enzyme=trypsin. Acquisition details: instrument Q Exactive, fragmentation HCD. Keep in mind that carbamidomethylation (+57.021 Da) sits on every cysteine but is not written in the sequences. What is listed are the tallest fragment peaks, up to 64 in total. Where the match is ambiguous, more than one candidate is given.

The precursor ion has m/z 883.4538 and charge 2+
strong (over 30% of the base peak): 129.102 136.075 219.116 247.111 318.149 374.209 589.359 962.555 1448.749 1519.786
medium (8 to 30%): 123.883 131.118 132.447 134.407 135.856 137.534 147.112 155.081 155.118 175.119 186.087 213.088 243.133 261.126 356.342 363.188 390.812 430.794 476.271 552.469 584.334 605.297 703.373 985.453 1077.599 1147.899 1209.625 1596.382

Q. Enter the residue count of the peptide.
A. 15 amino acid residues.

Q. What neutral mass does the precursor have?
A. 1764.893 Da, found by subtracting 1.00728 from the m/z and multiplying the difference by 2.

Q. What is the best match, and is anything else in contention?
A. M[+15.9949]VAELEDPYILITDK
ID confidence: 0.99
Other candidates: none

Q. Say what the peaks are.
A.
ion	m/z
y1	147.112
y3	363.188
y4	476.271
y5	589.359
y8	962.555
y12	1448.749
y13	1519.786
b2	247.111
b3	318.149
y1-H2O	129.102
a2	219.116
int(DP)	213.088
int(EL)	243.133
int(PYI)	374.209
immonium Y	136.075

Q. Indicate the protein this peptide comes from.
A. Chaperonin GroEL (groL, B0MGN8, Anaerostipes caccae), residues 209 to 223.

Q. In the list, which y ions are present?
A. y1, y3, y4, y5, y8, y12 and y13.

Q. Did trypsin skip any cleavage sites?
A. None were missed.

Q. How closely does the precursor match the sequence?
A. The computed m/z is 883.4501; the error is therefore +4.2 ppm.